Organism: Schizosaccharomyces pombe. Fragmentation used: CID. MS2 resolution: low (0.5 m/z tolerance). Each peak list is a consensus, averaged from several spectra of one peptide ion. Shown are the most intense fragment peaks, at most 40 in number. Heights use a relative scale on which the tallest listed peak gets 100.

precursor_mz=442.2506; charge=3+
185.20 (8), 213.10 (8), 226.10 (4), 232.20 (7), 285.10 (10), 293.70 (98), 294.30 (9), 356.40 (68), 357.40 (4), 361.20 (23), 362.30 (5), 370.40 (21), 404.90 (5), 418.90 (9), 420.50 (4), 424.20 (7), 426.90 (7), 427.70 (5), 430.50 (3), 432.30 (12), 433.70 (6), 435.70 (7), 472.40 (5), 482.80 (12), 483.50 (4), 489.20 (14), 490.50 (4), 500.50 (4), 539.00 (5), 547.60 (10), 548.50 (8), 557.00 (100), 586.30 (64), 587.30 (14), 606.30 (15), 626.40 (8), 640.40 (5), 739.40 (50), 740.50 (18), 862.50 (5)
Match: IVLHYLPQEGR
Conf.: 99%
Modifications: none; Molecular formula: C61H97N17O16; Monoisotopic mass: 1323.7299 Da; Intensity explained: 73%; Cleavages seen: 9 of 10; Source protein: Uncharacterized oxidoreductase C26H5.09c (SPAC26H5.09c, O13991); Stretches of unproven order: G10-R11
Annotated peaks:
185.20 (8) <a2>, 213.10 (8) <b2>, 226.10 (4) <unassigned>, 232.20 (7) <unassigned>, 285.10 (10) <y5-NH3++ or y5-H2O++>, 293.70 (98) <y5++>, 294.30 (9) <unassigned>, 356.40 (68) <unassigned>, 357.40 (4) <unassigned>, 361.20 (23) <y3>, 362.30 (5) <y3 isotope>, 370.40 (21) <b6++>, 404.90 (5) <unassigned>, 418.90 (9) <b7++>, 420.50 (4) <unassigned>, 424.20 (7) <unassigned>, 426.90 (7) <unassigned>, 427.70 (5) <unassigned>, 430.50 (3) <unassigned>, 432.30 (12) <unassigned>, 433.70 (6) <unassigned>, 435.70 (7) <unassigned>, 472.40 (5) <unassigned>, 482.80 (12) <b8++>, 483.50 (4) <unassigned>, 489.20 (14) <y4>, 490.50 (4) <unassigned>, 500.50 (4) <y8++>, 539.00 (5) <unassigned>, 547.60 (10) <b9++>, 548.50 (8) <unassigned>, 557.00 (100) <y9++>, 586.30 (64) <y5>, 587.30 (14) <y5 isotope>, 606.30 (15) <y10++>, 626.40 (8) <b5>, 640.40 (5) <unassigned>, 739.40 (50) <b6>, 740.50 (18) <b6 isotope>, 862.50 (5) <y7>